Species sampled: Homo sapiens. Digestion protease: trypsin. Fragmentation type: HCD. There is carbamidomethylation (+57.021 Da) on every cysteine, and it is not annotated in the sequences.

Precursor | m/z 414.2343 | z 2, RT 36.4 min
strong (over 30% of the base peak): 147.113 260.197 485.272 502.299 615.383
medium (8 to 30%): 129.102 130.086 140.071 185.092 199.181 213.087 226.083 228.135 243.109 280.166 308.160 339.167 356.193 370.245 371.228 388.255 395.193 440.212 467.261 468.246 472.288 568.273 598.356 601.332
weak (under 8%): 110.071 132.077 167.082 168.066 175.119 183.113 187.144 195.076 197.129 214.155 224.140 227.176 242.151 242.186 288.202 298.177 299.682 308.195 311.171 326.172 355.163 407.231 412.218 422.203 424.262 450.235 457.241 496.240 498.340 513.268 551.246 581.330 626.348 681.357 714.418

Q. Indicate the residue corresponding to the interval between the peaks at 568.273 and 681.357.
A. Between the peaks lies a gap of 113.084, matching leucine or isoleucine (L/I), for which the residue mass is 113.084.

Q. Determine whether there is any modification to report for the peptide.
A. Yes, it bears cyclisation to pyroglutamate on the N-terminus.

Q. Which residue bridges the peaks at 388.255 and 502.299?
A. Between the peaks lies a gap of 114.044, matching asparagine (N), for which the residue mass is 114.043.

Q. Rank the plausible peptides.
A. [-17.0265]-QTLNQLK
Conf.: 99%
Not ruled out: none close

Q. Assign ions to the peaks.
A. 129.102 y1-H2O, 130.086 y1-NH3, 147.113 y1, 185.092 a2, 195.076 b2-H2O, 213.087 b2, 214.155 internal-QL-CO, 228.135 internal-LN, 242.151 internal-QL, 242.186 y2-H2O, 243.109 internal-NQ, 260.197 y2, 298.177 a3, 299.682 y5-NH3 2+, 308.160 b3-H2O, 308.195 y5 2+, 326.172 b3, 356.193 internal-LNQ, 370.245 y3-H2O, 371.228 y3-NH3, 388.255 y3, 412.218 a4, 422.203 b4-H2O, 440.212 b4, 457.241 internal-TLNQ, 485.272 y4-NH3, 502.299 y4, 551.246 b5-NH3, 568.273 b5, 598.356 y5-NH3, 615.383 y5, 681.357 b6

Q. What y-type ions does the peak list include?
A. y1, y2, y3, y4 and y5.